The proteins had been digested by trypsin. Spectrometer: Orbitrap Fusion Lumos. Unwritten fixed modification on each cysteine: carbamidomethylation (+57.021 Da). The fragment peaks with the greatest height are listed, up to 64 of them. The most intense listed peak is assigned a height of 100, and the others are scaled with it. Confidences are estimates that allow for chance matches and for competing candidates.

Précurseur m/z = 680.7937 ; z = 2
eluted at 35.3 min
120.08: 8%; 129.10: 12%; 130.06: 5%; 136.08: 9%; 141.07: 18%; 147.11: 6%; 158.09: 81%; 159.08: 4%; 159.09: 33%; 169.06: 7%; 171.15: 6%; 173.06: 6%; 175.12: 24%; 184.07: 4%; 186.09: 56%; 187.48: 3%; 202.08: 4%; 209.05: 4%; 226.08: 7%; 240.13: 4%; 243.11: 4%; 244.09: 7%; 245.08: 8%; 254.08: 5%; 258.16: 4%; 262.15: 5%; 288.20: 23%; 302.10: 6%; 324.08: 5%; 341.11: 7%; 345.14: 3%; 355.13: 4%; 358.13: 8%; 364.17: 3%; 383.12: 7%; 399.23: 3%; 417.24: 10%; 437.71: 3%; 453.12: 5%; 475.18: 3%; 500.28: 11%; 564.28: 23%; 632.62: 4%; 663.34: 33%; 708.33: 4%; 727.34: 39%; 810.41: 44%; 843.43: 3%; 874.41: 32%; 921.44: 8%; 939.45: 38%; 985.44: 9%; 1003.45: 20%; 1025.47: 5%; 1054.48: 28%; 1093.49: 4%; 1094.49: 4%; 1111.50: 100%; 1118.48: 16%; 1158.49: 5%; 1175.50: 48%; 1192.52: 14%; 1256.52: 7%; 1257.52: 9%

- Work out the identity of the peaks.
  - 1111.50: y9-CH4SO
- 158.09: a2
- 186.09: b2
- 1175.50: y9
- 810.41: y6-CH4SO
- 727.34: y5
- 939.45: y7-CH4SO
- 663.34: y5-CH4SO
- 874.41: y6
- 1054.48: y8-CH4SO
- 175.12: y1
- 288.20: y2
- 564.28: y4
- 1003.45: y7
- 1118.48: y8
- 500.28: y4-CH4SO
- 417.24: y3
- 136.08: imm. Y
- 985.44: y7-H2O
- 120.08: imm. F
- 358.13: b4
- 245.08: internal-DE
- 244.09: internal-AGD
- 341.11: b4-NH3
- 169.06: b2-NH3
- 226.08: b3-NH3
- 302.10: internal-GDE
- 173.06: internal-GD
- 243.11: b3
- 437.71: y6++
- 364.17: y5++
- 399.23: y3-H2O

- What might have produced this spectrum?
  NAGDEFYM[+15.9949]EIR (confidence 0.99)

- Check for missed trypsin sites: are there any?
  No missed cleavages.

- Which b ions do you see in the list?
  b2, b3 and b4.

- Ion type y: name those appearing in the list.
  y1, y2, y3, y4, y5, y6, y7, y8 and y9.